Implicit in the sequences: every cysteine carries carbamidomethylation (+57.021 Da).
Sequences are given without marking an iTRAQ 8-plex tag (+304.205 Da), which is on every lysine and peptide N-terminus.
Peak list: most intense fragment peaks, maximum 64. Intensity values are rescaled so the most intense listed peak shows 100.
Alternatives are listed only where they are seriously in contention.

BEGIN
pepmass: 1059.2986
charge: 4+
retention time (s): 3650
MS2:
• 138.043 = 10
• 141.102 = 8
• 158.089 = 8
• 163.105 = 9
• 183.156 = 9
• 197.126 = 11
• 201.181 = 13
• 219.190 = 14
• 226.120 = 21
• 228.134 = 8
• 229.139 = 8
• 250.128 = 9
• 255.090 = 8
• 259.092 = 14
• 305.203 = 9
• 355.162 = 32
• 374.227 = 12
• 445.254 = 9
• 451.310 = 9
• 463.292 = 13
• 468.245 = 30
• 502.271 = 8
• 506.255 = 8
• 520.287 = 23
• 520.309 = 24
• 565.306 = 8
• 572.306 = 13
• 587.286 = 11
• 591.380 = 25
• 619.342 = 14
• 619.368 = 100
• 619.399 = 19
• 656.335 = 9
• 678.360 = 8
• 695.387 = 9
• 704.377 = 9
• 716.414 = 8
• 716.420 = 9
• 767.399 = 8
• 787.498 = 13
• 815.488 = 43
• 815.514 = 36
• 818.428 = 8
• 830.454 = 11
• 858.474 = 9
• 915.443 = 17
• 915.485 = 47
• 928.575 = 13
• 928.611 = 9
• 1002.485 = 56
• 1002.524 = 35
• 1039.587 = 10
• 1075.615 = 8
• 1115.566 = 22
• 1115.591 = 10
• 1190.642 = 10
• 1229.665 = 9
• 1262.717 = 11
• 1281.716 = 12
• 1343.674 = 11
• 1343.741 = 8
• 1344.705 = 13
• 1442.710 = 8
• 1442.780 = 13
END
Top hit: SAGVPVIFDAGGM(+15.99)DSPIPQELLNYVDILSPNETELGR
Confidence: 0.90
Modifications: oxidation on M13
Calculated mass: 4233.1458 Da
Error: +4.6 ppm
Explained intensity: 38%
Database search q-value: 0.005
Identified fragments:
* 228.134 = int(AGV)
* 355.162 = int(PQE)
* 468.245 = int(IPQE)
* 520.309 = b_3+
* 572.306 = int(PVIFD)
* 619.368 = b_4+
* 716.420 = b_5+
* 787.498 = a_6+
* 815.488 = b_6+
* 915.443 = y_8+
* 928.575 = b_7+
* 1002.485 = y_9+
* 1115.566 = y_10+
* 1343.674 = y_12+

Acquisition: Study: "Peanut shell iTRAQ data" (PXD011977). Sampled organism(s): Arachis hypogaea. Recorded for this sample: run type: fraction series; material: shell; extract: high-pH reversed-phase peptide fraction; itraq channels: mixed treatment conditions. Protease: trypsin. Spectrometer: TripleTOF 5600.